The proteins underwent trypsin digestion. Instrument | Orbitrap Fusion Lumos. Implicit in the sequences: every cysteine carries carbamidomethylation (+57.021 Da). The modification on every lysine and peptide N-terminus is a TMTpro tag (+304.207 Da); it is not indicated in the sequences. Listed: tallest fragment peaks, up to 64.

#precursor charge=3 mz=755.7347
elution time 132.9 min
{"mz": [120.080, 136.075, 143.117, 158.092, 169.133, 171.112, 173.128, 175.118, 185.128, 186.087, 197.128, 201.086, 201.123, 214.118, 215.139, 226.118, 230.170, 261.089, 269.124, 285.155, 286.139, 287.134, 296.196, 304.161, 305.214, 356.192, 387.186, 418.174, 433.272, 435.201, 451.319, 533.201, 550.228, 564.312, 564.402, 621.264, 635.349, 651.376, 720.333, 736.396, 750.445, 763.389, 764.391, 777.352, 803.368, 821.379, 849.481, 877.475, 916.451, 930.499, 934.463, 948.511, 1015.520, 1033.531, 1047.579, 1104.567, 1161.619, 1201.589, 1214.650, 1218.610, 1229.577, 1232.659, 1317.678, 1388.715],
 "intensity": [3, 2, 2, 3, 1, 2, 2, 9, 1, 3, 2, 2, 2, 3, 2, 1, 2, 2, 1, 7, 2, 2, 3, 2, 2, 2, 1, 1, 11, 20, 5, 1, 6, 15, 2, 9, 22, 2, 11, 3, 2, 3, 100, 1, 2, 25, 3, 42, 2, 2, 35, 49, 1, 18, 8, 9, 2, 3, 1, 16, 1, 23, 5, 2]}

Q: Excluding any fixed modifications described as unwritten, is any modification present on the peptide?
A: No reportable modification.

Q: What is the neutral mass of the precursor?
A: Result 2264.182 Da; calc: (m/z − 1.00728) × 3.

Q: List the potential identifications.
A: QMAEIAVNAVLTVADMER, very strong, 99%

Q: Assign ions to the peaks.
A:
175.118,y1
304.161,y2
435.201,y3
550.228,y4
621.264,y5
720.333,y6
821.379,y7
934.463,y8
1033.531,y9
1104.567,y10
1218.610,y11
1317.678,y12
1388.715,y13
433.272,b1
564.312,b2
635.349,b3
764.391,b4
877.475,b5
948.511,b6
1047.579,b7
1161.619,b8
1232.659,b9
158.092,y1-17
287.134,y2-17
418.174,y3-17
533.201,y4-17
803.368,y7-18
916.451,y8-18
1015.520,y9-18
1201.589,y11-17
930.499,b6-18
1214.650,b9-18
736.396,a4
849.481,a5
143.117,int AV-28
171.112,int AV
173.128,int TV-28
185.128,int IA
186.087,int NA
197.128,int LT-18
201.086,int AE
201.123,int TV
214.118,int VN
215.139,int LT
261.089,int ME
285.155,int AVN
286.139,int VAD
356.192,int AVNA
387.186,int TVAD
305.214,whole tag

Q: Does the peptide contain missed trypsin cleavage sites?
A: None.